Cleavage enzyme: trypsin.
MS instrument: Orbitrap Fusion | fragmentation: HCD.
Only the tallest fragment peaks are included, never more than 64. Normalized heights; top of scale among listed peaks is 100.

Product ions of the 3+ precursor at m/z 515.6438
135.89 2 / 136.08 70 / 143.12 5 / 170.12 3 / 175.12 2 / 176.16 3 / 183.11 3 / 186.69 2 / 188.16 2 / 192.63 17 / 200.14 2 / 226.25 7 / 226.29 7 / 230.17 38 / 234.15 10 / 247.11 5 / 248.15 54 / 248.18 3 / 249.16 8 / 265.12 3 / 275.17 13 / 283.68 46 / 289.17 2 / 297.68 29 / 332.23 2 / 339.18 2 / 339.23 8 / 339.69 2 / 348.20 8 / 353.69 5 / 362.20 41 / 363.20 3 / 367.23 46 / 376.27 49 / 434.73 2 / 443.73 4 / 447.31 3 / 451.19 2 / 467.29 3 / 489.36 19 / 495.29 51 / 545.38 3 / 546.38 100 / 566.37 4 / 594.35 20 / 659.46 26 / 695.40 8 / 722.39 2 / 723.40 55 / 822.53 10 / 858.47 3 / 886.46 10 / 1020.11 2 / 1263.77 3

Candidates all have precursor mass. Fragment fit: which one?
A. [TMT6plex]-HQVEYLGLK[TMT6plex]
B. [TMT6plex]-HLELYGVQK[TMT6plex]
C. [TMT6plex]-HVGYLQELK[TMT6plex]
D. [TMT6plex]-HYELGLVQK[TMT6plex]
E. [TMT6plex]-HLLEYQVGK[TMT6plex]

The answer is A. Matched fragment ions of the b and y series: 14 for A, 2 for B, 3 for C, 2 for D and 2 for E.

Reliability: 99%
Ions assigned:
136.08,imm. Y
230.17,tag ion
248.15,b2++
289.17,b3-NH3++
297.68,b3++
339.23,a1
362.20,b4++
367.23,b1
376.27,y1
434.73,b5-H2O++
443.73,b5++
467.29,a2
489.36,y2
495.29,b2
546.38,y3
566.37,a3
594.35,b3
659.46,y4
695.40,a4
723.40,b4
822.53,y5
858.47,a5
886.46,b5